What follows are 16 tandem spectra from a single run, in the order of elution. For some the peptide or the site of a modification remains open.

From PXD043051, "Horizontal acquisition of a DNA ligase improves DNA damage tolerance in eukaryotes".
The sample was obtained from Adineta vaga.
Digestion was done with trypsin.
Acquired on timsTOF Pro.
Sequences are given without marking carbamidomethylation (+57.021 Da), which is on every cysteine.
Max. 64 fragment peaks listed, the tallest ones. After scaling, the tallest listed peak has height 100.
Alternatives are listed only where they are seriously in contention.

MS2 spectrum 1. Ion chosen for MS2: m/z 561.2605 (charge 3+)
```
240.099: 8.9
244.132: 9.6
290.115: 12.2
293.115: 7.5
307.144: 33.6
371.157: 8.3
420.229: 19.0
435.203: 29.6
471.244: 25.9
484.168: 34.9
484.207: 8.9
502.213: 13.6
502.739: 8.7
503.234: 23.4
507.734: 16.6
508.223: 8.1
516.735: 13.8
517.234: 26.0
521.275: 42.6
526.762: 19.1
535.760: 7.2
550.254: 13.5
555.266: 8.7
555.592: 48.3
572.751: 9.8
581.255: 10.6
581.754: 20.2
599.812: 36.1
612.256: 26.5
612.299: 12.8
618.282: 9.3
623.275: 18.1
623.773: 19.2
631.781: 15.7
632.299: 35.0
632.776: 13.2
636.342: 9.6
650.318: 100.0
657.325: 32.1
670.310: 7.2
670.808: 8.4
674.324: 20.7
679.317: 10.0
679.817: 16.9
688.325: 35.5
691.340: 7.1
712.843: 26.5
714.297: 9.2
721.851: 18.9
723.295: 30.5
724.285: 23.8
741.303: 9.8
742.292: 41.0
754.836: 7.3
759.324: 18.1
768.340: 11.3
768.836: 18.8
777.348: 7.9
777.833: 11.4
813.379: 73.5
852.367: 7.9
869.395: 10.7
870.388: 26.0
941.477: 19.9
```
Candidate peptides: {"QEE(-h2o)DKEKYETLCK": "low", "QE(-h2o)EDKEKYETLCK": "very low", "QEED(-h2o)KEKYETLCK": "very low"}
The doubt is over which residue is modified.
Identified fragments under the best match: 240.099 b2-H2O, 290.115 y2-NH3, 293.115 YE internal, 307.144 y2, 371.157 b6^2+, 420.229 y3, 435.203 b7^2+, 471.244 y7^2+, 484.168 b4, 484.207 EE(-h2o)DK internal, 507.734 b8-H2O^2+, 508.223 b8-NH3^2+, 516.735 b8^2+, 521.275 y4, 526.762 y8-H2O^2+, 535.760 y8^2+, 550.254 EKYE internal, 555.266 p-H2O^3+, 555.592 p-NH3^3+, 572.751 b9-NH3^2+, 581.255 b9^2+, 599.812 y9^2+, 612.256 b5, 623.275 b10-NH3^2+, 623.773 b10-NH3^2+ M+1, 631.781 b10^2+, 632.299 y5-H2O, 650.318 y5, 657.325 y10^2+, 679.317 b11-H2O^2+, 679.817 b11-NH3^2+, 688.325 b11^2+, 712.843 y11^2+, 723.295 b6-H2O, 724.285 b6-NH3, 741.303 b6, 759.324 b12-H2O^2+, 768.340 b12^2+, 768.836 b12^2+ M+1, 813.379 y6, 852.367 b7-NH3, 869.395 b7, 941.477 y7

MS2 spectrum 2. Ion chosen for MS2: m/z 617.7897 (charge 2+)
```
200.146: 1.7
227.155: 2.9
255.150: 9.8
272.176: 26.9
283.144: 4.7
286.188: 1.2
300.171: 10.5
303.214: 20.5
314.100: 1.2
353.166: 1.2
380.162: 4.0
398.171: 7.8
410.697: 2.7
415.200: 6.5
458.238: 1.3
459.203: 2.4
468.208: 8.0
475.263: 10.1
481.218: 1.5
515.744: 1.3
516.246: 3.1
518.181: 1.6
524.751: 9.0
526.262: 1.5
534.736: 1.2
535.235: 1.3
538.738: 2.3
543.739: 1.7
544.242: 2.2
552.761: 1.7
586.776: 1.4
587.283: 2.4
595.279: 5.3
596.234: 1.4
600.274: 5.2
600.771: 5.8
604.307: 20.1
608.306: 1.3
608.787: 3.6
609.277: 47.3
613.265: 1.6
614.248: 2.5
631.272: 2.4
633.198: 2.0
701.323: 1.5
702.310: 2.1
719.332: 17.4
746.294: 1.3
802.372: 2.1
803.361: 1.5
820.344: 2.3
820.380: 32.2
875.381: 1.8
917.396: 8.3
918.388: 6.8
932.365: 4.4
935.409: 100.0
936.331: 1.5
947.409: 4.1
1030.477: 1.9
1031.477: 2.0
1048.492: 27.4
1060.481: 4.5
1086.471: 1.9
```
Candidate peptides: unidentified

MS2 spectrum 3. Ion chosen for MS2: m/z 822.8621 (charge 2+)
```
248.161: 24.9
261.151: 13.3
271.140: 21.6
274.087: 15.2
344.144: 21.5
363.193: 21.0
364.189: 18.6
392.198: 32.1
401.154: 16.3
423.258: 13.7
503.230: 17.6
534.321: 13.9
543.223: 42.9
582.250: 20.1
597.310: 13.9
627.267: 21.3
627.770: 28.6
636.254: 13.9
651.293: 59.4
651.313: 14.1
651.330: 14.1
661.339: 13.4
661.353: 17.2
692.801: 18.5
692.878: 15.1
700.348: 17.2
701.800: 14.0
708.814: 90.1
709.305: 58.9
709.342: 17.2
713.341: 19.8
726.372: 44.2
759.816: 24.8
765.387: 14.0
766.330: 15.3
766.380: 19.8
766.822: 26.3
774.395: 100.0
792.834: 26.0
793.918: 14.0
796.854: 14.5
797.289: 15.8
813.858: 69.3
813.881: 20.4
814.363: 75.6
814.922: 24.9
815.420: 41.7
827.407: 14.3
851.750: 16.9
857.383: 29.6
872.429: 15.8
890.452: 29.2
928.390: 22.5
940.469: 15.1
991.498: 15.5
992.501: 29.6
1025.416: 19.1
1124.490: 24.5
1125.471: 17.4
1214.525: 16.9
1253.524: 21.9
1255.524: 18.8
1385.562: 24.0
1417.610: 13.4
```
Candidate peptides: {"LDDAGGATSSQVEMNK + a sodium ion in place of a proton (+21.982 Da) (site open)": "very low"}
Identified fragments: 261.151 y2, 344.144 b3, 392.198 y3, 543.223 y4, 582.250 b7-H2O, 651.293 y13^2+, 708.814 y14^2+, 766.330 y15^2+, 813.858 p-H2O^2+, 814.363 p-NH3^2+, 857.383 y7, 1253.524 b13

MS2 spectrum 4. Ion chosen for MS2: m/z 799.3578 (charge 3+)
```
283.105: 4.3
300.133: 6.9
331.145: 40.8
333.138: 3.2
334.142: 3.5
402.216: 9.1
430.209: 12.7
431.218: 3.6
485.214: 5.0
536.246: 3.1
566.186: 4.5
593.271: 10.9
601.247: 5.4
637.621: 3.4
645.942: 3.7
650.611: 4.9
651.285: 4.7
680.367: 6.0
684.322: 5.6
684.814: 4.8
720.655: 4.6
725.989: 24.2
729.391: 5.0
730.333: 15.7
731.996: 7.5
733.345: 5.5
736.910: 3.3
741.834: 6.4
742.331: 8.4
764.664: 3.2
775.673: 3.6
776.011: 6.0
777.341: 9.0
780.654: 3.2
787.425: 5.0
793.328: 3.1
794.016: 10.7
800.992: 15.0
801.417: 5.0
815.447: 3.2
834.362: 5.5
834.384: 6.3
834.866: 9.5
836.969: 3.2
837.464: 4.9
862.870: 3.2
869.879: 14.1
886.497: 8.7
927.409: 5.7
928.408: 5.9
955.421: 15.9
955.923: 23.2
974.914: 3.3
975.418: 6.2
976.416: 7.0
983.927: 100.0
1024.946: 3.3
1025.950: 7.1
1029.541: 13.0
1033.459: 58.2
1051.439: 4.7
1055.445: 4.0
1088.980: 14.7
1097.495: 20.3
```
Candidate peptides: {"AMQVGGN(deam)ANAEAFFQQHGCQTK isolated at M+1": "very low", "AMQVGGNAN(deam)AEAFFQQHGCQTK isolated at M+1": "very low", "AMQVGGNANAEAFFQ(deam)QHGCQTK isolated at M+1": "very low", "AMQVGGNANAEAFFQQ(deam)HGCQTK isolated at M+1": "very low"}
Identified fragments under the best match: 331.145 b3, 402.216 a4, 430.209 b4, 485.214 y8-NH3^2+, 536.246 y4, 593.271 y5, 730.333 b8, 974.914 y18-NH3^2+, 975.418 y18-NH3^2+ M+1

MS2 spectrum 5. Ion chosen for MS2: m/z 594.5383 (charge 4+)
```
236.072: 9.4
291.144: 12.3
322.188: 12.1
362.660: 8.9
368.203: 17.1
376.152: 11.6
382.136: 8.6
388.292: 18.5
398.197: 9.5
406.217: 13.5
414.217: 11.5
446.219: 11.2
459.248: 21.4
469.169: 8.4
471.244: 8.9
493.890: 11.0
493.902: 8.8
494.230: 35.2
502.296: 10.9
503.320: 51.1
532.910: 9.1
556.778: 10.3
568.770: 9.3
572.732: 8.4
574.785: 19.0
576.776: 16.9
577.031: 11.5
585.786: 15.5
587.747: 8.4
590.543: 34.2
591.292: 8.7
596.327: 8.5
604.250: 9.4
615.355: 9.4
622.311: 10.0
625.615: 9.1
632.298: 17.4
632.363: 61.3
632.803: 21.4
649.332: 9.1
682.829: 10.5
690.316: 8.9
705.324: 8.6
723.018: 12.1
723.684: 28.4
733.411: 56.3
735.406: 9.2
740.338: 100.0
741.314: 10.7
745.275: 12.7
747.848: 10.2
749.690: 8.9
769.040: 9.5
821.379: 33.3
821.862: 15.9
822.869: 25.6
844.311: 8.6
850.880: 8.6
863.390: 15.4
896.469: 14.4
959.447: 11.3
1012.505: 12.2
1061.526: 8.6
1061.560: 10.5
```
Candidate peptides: {"AHIHYLFEHDFDYVADVK(fo)K": "very low", "AHIHYLFEHDFDYVADVKK(fo)": "very low"}
The doubt is over which residue is modified.
Identified fragments under the best match: 322.188 b3, 368.203 b6^2+, 459.248 b4, 556.778 y9^2+, 574.785 b9^2+, 622.311 b5, 632.298 b10^2+, 632.803 b10^2+ M+1, 682.829 y11^2+, 723.018 y17^3+, 735.406 b6

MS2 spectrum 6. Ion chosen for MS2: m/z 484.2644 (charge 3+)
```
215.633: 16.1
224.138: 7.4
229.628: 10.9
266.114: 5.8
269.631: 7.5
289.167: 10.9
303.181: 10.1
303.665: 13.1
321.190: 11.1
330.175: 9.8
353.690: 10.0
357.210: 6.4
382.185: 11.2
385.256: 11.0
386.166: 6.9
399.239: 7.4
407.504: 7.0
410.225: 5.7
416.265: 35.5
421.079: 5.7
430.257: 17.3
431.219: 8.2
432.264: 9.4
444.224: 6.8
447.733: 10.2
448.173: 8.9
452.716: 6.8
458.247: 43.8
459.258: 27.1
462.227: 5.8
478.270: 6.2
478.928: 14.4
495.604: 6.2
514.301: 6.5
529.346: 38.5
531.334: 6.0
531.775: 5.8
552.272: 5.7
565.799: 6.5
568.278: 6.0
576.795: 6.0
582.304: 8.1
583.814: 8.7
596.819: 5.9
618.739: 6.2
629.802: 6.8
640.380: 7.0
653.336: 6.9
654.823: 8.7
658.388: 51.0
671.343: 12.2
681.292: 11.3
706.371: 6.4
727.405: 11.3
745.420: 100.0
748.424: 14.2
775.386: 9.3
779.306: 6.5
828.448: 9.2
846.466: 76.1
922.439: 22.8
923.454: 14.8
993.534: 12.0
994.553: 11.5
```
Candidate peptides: not identified

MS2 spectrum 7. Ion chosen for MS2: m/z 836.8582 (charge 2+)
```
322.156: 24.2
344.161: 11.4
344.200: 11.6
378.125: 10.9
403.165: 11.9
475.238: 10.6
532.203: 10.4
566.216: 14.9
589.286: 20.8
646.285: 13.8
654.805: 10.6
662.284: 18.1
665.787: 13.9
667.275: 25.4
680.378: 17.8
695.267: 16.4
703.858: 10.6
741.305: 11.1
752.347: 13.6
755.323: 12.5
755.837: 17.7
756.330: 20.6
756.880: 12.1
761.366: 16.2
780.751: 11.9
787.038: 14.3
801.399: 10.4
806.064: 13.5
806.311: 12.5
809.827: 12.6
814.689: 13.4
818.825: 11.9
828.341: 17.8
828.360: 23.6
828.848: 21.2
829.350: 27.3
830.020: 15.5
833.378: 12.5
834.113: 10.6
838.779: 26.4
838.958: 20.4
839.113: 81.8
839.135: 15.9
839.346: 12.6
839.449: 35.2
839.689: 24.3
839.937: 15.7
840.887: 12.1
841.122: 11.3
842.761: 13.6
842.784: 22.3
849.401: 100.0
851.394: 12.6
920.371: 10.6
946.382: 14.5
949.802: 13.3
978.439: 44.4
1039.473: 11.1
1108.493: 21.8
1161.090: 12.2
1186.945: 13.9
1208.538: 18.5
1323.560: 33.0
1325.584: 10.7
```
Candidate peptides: {"YWDTEEPYNYHR": "high"}
Mods: none; Formula: C77H97N19O24; Intensity explained: 35%; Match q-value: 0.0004
Identified fragments: 322.156 a2, 475.238 y3, 532.203 WDTE internal, 589.286 y4, 662.284 y10^2+, 667.275 a5, 695.267 b5, 752.347 y5, 755.323 y11^2+, 828.341 p-NH3^2+, 828.848 p-NH3^2+ M+1, 829.350 p-NH3^2+ M+2, 849.401 y6, 978.439 y7, 1208.538 y9, 1323.560 y10

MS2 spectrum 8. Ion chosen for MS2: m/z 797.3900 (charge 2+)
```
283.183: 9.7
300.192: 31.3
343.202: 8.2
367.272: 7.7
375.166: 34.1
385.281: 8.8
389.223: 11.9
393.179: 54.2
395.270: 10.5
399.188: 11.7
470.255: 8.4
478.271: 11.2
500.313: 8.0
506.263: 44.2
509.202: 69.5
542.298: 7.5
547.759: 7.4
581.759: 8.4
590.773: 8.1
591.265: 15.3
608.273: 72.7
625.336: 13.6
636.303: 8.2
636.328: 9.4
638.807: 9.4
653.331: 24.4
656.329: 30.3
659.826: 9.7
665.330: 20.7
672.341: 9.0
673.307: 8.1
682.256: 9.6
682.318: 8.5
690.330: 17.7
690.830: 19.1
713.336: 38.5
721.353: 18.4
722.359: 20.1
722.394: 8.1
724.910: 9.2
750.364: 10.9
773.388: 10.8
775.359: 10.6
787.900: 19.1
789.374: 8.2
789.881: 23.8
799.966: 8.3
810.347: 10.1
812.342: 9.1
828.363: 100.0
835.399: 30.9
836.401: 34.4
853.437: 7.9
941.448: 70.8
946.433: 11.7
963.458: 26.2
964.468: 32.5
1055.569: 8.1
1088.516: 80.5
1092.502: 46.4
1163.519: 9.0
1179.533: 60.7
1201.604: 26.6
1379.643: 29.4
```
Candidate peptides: {"YTQIFIN(deam)NEWHK": "low", "YTQLFIN(deam)NEWHK": "low"}
I/L variants: identical fragment masses.
Identified fragments under the best match: 375.166 b3-H2O, 393.179 b3, 470.255 y3, 478.271 a4, 506.263 b4, 625.336 a5, 636.303 b5-NH3, 653.331 b5, 656.329 y10-H2O^2+, 665.330 y10^2+, 713.336 y5, 810.347 y6-H2O, 828.363 y6, 941.448 y7, 1088.516 y8, 1201.604 y9

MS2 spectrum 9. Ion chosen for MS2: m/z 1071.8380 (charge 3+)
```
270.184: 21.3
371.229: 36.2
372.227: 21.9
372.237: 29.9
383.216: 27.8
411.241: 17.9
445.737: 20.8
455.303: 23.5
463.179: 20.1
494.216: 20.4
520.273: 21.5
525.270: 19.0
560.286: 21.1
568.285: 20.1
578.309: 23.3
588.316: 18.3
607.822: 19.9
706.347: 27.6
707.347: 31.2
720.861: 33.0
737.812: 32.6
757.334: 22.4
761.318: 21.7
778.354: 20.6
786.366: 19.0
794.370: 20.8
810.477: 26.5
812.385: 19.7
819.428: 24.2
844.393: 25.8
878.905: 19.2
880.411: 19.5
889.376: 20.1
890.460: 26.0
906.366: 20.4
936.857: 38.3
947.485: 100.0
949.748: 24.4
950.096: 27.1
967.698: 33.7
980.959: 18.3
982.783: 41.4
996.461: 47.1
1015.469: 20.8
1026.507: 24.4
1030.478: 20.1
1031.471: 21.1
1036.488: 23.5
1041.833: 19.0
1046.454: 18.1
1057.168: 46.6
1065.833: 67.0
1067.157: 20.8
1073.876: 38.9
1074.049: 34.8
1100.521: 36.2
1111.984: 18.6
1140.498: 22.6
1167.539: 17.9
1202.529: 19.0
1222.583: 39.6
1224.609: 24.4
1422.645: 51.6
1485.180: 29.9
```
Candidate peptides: {"GIVTPVKDQGQCGSCWAFSSTGALEGHHAR": "fairly high"}
Mods: only the fixed ones; Formula: C136H209N43O44S2; Intensity explained: 35%; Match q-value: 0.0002
Identified fragments: 270.184 b3, 371.229 b4, 383.216 y3, 445.737 y8^2+, 520.273 y4, 568.285 y11^2+, 706.347 y6, 720.861 y14^2+, 794.370 b15^2+, 810.477 b8, 819.428 y7, 878.905 b16-NH3^2+, 890.460 y8, 947.485 y9, 996.461 b18^2+, 1031.471 b19-NH3^2+, 1065.833 p-H2O^3+, 1202.529 y22^2+, 1222.583 y12

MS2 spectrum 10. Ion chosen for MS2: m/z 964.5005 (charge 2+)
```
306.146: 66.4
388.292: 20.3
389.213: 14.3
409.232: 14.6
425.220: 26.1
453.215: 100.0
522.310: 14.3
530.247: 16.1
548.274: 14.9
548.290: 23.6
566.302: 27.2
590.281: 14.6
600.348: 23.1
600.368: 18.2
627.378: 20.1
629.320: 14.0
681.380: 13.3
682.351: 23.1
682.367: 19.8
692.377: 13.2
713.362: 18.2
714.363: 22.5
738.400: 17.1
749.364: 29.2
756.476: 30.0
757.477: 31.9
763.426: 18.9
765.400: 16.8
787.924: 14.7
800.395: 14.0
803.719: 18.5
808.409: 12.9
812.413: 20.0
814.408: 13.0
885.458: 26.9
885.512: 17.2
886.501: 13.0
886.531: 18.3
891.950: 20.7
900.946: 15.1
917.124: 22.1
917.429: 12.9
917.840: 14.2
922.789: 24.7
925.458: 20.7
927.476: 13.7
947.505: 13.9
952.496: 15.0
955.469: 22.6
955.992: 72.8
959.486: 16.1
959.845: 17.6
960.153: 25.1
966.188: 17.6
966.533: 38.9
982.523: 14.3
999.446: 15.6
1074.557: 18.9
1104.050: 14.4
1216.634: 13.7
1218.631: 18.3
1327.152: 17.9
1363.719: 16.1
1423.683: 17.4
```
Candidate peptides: {"SAFFLFSQDERPDIKK": "high"}
Mods: none; Formula: C89H134N22O26; Intensity explained: 36%; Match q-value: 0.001
Identified fragments: 306.146 b3, 388.292 y3, 425.220 a4, 453.215 b4, 548.290 b5-H2O, 566.302 b5, 600.368 y5, 713.362 b6, 738.400 y12^2+, 756.476 y6, 800.395 b7, 885.458 y14^2+, 885.512 y7, 955.992 p-NH3^2+, 982.523 y8-H2O

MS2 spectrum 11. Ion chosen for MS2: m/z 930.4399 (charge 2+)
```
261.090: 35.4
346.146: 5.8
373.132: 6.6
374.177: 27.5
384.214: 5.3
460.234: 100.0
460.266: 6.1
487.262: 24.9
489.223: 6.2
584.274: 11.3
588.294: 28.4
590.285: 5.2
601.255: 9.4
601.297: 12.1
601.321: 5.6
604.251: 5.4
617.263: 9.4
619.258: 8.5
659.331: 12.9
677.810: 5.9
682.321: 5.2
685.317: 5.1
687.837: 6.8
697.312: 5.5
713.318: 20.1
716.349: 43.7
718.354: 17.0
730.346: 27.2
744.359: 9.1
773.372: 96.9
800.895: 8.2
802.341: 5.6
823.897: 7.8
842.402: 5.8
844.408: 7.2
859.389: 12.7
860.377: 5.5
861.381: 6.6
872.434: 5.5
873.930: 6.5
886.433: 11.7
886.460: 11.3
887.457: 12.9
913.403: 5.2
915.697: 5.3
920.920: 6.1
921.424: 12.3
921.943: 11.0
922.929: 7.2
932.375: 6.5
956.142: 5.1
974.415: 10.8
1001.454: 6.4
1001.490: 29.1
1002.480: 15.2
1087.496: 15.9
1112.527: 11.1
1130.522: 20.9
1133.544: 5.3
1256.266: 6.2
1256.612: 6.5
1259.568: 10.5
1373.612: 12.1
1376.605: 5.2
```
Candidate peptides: unknown

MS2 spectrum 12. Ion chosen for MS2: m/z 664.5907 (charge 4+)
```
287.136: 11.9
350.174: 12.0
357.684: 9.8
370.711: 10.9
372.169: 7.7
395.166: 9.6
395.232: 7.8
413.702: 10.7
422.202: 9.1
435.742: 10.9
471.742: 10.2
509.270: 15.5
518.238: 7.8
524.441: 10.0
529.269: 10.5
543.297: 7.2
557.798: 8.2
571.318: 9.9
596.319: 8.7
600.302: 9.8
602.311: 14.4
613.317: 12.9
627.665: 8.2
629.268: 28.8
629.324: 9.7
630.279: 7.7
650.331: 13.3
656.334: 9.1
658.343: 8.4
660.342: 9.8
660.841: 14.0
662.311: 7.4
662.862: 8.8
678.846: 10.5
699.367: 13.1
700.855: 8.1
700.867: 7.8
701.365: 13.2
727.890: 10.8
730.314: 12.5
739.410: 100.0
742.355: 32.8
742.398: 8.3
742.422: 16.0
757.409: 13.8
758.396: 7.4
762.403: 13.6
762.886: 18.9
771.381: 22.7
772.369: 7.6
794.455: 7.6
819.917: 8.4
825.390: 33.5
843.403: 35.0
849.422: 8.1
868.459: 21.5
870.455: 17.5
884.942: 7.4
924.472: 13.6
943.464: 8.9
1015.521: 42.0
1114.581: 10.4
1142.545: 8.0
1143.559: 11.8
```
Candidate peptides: {"AYHEQLTVAEITNAVVEPANQMVK": "low"}
Identified fragments: 287.136 TNA internal, 372.169 b3, 395.166 HEQ internal, 422.202 b7^2+, 471.742 b8^2+, 557.798 y10^2+, 629.268 b5, 650.331 y12^2+, 660.342 p-NH3^4+, 678.846 b12^2+, 700.867 y13^2+, 701.365 y13^2+ M+1, 742.355 b6, 757.409 y14^2+, 771.381 b14^2+, 825.390 b7-H2O, 843.403 b7, 870.455 b16^2+, 924.472 b8-H2O, 1015.521 y9, 1114.581 y10, 1142.545 b10

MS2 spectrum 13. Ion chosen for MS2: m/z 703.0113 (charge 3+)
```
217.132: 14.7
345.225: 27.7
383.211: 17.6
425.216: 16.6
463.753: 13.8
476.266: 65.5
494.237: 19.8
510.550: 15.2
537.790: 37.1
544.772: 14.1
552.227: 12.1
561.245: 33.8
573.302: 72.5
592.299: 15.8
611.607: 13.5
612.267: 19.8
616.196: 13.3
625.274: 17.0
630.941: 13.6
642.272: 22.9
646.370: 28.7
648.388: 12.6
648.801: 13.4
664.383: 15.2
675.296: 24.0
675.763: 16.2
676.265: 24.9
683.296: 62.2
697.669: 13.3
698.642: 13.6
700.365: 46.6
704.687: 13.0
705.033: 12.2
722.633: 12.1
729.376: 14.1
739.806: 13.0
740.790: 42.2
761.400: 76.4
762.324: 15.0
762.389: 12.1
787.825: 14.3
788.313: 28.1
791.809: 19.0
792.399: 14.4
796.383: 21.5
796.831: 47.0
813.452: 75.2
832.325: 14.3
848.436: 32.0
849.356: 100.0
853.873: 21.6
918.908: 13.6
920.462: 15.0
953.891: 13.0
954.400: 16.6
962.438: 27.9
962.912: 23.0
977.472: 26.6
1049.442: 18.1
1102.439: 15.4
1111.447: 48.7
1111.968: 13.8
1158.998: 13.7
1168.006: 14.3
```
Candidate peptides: {"RDDLSLLFNAISSNCPQ(deam)R": "medium", "RDDLSLLFNAISSN(deam)CPQR": "very low"}
The doubt is over which residue is modified.
Identified fragments under the best match: 537.790 b9^2+, 561.245 y4, 573.302 b10^2+, 675.296 y5, 700.365 b6, 762.324 y6, 813.452 b7, 832.325 y7-NH3, 849.356 y7, 962.438 y8

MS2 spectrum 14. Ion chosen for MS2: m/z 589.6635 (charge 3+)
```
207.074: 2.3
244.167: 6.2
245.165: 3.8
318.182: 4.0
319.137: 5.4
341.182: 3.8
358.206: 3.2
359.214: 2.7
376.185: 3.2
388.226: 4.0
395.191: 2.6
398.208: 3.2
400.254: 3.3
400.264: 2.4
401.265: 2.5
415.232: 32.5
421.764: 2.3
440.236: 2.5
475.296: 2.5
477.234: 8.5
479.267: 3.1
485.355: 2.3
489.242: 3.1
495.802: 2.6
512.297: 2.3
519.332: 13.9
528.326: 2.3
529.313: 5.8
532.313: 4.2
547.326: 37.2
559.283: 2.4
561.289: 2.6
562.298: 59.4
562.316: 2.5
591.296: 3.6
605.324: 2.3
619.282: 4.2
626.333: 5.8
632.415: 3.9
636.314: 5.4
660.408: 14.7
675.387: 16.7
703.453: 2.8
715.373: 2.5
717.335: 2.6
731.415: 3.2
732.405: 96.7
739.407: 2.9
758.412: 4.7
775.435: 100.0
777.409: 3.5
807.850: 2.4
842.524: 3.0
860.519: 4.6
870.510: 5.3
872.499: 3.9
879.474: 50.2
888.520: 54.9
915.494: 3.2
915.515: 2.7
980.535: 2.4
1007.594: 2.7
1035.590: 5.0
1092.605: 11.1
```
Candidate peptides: unknown

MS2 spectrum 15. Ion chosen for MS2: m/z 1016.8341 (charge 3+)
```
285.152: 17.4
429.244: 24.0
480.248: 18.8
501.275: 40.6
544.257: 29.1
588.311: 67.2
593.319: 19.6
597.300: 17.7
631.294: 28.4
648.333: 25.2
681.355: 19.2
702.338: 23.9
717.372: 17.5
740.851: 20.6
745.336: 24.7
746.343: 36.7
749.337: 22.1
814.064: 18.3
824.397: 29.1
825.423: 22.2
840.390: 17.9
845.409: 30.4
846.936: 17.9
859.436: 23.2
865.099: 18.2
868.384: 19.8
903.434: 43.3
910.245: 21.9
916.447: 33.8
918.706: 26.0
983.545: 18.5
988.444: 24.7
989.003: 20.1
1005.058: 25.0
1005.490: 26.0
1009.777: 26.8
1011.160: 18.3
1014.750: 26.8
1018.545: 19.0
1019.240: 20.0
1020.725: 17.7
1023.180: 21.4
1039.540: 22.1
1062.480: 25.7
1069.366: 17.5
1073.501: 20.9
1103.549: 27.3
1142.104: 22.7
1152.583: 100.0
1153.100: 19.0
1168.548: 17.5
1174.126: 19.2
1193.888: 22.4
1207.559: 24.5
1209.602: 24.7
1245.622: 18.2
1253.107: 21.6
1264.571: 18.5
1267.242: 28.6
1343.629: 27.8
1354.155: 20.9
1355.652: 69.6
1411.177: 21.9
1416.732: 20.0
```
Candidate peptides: {"DLISDSNPMVVANAVAALSEIAEQSPQTR with a sodium ion in place of a proton (+21.982 Da) (unlocalised)": "low"}
Identified fragments: 501.275 y4, 544.257 b5, 588.311 y5, 631.294 b6, 745.336 b7, 845.409 y7, 846.936 y16^2+, 916.447 y8, 989.003 y19^2+, 1011.160 p-NH3^3+, 1152.583 y22^2+, 1209.602 y23^2+, 1253.107 y24^2+, 1354.155 y26^2+

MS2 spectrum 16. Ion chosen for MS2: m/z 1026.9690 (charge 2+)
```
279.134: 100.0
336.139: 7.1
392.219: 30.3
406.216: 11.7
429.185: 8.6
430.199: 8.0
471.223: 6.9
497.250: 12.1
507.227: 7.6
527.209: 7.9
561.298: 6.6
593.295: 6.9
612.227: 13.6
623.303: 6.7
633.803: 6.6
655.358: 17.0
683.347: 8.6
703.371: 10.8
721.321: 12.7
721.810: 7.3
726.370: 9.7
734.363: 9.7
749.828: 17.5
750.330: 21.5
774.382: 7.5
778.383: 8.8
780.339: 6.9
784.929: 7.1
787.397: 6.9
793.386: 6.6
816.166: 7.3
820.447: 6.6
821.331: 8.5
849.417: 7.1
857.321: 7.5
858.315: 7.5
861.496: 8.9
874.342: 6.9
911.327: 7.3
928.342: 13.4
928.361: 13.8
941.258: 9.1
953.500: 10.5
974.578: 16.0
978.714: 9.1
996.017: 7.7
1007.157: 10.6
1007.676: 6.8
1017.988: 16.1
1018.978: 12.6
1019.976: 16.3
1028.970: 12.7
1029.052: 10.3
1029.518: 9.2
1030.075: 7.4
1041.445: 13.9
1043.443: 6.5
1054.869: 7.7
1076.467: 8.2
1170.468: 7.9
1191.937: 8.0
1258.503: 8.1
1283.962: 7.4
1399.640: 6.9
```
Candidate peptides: {"FGDEYMNAIESIAGYIPY": "fairly high"}
Mods: none; Formula: C95H133N19O30S; Intensity explained: 28%; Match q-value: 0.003
Identified fragments: 279.134 y2, 392.219 y3, 612.227 b5, 683.347 y6, 857.321 b7, 911.327 b8-NH3, 928.342 b8, 1041.445 b9, 1170.468 b10